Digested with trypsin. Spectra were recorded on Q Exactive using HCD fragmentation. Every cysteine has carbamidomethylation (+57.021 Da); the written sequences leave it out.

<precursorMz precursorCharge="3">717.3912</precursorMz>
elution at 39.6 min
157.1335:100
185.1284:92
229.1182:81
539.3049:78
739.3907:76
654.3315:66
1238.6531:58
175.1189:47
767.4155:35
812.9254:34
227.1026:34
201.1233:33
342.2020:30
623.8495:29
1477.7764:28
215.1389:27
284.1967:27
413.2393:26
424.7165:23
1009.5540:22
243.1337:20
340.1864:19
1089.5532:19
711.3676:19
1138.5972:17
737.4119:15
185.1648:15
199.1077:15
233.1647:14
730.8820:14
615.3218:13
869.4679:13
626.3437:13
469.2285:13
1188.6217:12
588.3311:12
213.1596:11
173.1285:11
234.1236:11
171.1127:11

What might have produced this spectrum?
AIVEIFPELENKIN(+0.98)GHAVR
Estimated probability: 99%

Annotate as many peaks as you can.
157.1335: a2 | 171.1127: internal-AV | 175.1189: y1 | 185.1284: b2 | 185.1648: internal-IV-CO | 199.1077: internal-PE-CO | 201.1233: internal-VE-CO | 213.1596: internal-IV | 215.1389: internal-EI-CO | 227.1026: internal-PE | 229.1182: internal-VE | 243.1337: internal-EI | 284.1967: b3 | 340.1864: internal-PEL | 342.2020: internal-IVE | 413.2393: b4 | 469.2285: internal-PELE | 539.3049: y5 | 626.3437: y11(2+) | 654.3315: y6 | 711.3676: internal-PELENK | 730.8820: y13-NH3(2+) | 739.3907: y13(2+) | 767.4155: y7 | 812.9254: y14(2+) | 869.4679: y15(2+) | 1009.5540: y9 | 1138.5972: y10 | 1477.7764: y13

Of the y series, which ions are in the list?
y1, y5, y6, y7, y9, y10, y11, y13, y14 and y15.

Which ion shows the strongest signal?
The peak at m/z 157.1335 belongs to a2, i.e. the first 2 residues (AI), charge 1+, minus CO.

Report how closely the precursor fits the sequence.
From the calculated m/z, 717.3917, an error of -0.6 ppm follows.